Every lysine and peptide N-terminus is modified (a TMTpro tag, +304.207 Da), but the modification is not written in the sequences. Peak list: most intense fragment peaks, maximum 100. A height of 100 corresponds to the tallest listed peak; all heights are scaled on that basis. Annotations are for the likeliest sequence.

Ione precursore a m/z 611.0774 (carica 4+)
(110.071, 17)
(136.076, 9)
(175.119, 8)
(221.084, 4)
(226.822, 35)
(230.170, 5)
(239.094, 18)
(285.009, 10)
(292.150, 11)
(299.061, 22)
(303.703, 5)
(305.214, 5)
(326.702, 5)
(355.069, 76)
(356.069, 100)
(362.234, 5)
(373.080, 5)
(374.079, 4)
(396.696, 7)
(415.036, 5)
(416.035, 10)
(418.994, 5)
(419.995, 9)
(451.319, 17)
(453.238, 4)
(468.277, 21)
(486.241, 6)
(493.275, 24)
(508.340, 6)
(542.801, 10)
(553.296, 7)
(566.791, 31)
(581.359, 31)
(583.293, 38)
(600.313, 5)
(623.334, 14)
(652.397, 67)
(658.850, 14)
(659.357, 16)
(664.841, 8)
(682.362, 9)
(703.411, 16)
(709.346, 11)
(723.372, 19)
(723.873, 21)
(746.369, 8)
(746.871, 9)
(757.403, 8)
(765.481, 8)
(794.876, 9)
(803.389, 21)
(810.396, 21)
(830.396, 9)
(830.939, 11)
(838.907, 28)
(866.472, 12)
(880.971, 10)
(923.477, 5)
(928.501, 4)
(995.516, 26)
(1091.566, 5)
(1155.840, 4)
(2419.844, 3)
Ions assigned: 175.119 [y1] | 486.241 [y4] | 583.293 [y5] | 292.150 [y5 2+] | 682.362 [y6] | 928.501 [y8] | 542.801 [y9 2+] | 600.313 [y10 2+] | 664.841 [y11 2+] | 746.369 [y12 2+] | 803.389 [y13 2+] | 838.907 [y14 2+] | 468.277 [b1] | 581.359 [b2] | 652.397 [b3] | 765.481 [b4] | 757.403 [b10 2+] | 830.939 [b11 2+] | 794.876 [y13-NH3 2+] | 830.396 [y14-NH3 2+] | 110.071 [H immonium] | 136.076 [Y immonium] | 305.214 [intact tag] | 746.871 [y12 2+ iso1]
Match: YLAIANYEDRFVVPSSHR
Conf.: 0.99
Mods: only the fixed ones; Chemical formula: C105[13C]7H170N28[15N]2O31; Bonds covered: 15 of 17; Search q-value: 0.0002

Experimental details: Digestion was done with trypsin. The measurements were made on Orbitrap Fusion Lumos.